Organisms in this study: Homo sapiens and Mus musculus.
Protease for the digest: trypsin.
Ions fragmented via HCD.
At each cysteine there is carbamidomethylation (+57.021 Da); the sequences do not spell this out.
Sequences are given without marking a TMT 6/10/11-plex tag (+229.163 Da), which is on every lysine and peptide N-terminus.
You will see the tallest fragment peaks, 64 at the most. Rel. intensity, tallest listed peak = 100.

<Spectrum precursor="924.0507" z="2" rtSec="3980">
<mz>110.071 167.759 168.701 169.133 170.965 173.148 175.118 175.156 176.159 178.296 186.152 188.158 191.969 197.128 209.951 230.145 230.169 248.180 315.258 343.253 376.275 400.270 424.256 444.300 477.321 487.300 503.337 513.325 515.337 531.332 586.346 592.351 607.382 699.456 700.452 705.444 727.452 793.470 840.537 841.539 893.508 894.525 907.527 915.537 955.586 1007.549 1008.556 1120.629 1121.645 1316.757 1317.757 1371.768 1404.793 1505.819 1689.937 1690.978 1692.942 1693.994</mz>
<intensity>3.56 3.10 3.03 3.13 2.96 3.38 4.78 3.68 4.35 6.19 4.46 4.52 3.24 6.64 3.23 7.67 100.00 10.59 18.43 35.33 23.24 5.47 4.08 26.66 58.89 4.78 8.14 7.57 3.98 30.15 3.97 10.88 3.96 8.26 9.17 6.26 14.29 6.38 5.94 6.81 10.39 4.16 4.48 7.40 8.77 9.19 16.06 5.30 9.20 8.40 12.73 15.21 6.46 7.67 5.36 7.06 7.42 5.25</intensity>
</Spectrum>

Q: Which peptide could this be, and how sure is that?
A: LTSPVINTSLDTK
Probability: 99%

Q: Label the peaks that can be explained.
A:
mz,ion
230.169,cleaved tag
477.321,y2
343.253,b1
531.332,b3
444.300,b2
376.275,y1
315.258,a1
727.452,b5
1317.757,y10 iso1
592.351,y3
893.508,y6
1007.549,y7
1316.757,y10
699.456,a5
503.337,a3
513.325,b3-H2O
915.537,p-NH3(2+)
197.128,int PV
840.537,b6
1120.629,y8
424.256,int PVIN
169.133,int PV-CO

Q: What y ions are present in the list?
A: y1, y2, y3, y6, y7, y8 and y10.